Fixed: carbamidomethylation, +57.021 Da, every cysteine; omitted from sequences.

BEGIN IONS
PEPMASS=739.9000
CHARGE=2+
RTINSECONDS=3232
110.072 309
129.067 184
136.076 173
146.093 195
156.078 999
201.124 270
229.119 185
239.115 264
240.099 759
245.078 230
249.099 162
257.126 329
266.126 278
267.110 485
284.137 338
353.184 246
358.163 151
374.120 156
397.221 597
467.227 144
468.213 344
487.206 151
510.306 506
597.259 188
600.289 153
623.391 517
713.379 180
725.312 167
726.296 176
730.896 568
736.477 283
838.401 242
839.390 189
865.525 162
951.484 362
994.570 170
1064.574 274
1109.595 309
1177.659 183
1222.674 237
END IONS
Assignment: QQLDEQ[Deamidated]ILLLQH - 0.99
Molecular formula: C65H107N17O22; Calculated monoisotopic mass: 1477.7777 Da; Intensity explained: 91%; From protein: PALM2-AKAP2 fusion protein (PALM2AKAP2, Q9Y2D5); Location: 29-40; Species: Homo sapiens
Peak assignments:
110.07: imm H
156.08: y1
201.12: int. LD-CO
229.12: int. LD
239.12: b2-H2O
240.10: b2-NH3
245.08: int. DE
257.13: b2
266.13: y2-H2O
267.11: y2-NH3
284.14: y2
353.18: b3-NH3
358.16: int. LDE
374.12: int. DEQ[Deamidated]
397.22: y3
467.23: b4-H2O
468.21: b4-NH3
487.21: int. LDEQ[Deamidated]
510.31: y4
597.26: b5-NH3
623.39: y5
725.31: b6-H2O
726.30: b6-NH3
730.90: parent-H2O(2+)
736.48: y6
838.40: b7-H2O
839.39: b7-NH3
865.53: y7
951.48: b8-H2O
994.57: y8
1064.57: b9-H2O
1109.60: y9
1177.66: b10-H2O
1222.67: y10

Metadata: The sample analysed here came from Homo sapiens. Tandem mass spectra were obtained by HCD.